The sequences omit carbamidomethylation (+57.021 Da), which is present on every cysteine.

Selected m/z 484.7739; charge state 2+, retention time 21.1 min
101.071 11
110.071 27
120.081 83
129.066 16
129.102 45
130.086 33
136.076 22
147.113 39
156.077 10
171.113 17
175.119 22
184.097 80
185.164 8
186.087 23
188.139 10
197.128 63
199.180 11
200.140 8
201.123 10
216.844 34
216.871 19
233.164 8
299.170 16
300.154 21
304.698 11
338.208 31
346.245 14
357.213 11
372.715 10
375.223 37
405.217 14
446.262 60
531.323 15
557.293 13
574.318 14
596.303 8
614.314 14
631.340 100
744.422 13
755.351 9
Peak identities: 101.071 is immonium Q; 129.102 is y1-H2O; 130.086 is y1-NH3; 147.113 is y1; 171.113 is int LG; 186.087 is int GQ; 197.128 is a2; 299.170 is int LGQ; 300.154 is int AK[Succinyl]; 338.208 is b3; 357.213 is y2-H2O; 372.715 is y6^2+; 375.223 is y2; 446.262 is y3; 557.293 is y4-NH3; 574.318 is y4; 614.314 is y5-NH3; 631.340 is y5; 744.422 is y6
Match: [Gln->pyro-Glu]-QILGQAK[Succinyl]K
Confidence in the match: 99%
Mods: cyclisation to pyroglutamate on the N-terminus and succinylation on K7
Formula: C43H73N11O14
Share of listed intensity explained: 56%
Backbone bonds with an ion: 6 of 7
Protein match: Cytochrome c oxidase subunit NDUFA4 (Ndufa4, Q62425)
Residues: 4-11
Precursor neutral mass: 967.533 Da

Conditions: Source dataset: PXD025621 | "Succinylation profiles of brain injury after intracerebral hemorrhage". Sample from Mus musculus. Brain tissue lysed in urea buffer with nicotinamide and trichostatin A, trypsin-digested, succinyllysine peptides enriched with antibody beads, C18 ZipTip desalting; EASY-nLC 1200 reverse-phase gradient, Q Exactive HF(-X) data-dependent HCD, label-free quantification. Sample details: strain: C57BL/6; material: brain tissue; treatment: sham (saline injection); time: 3 days after surgery; extract: succinyllysine-enriched peptides. Cleavage enzyme: trypsin. Fragmentation: HCD; instrument: Q Exactive HF.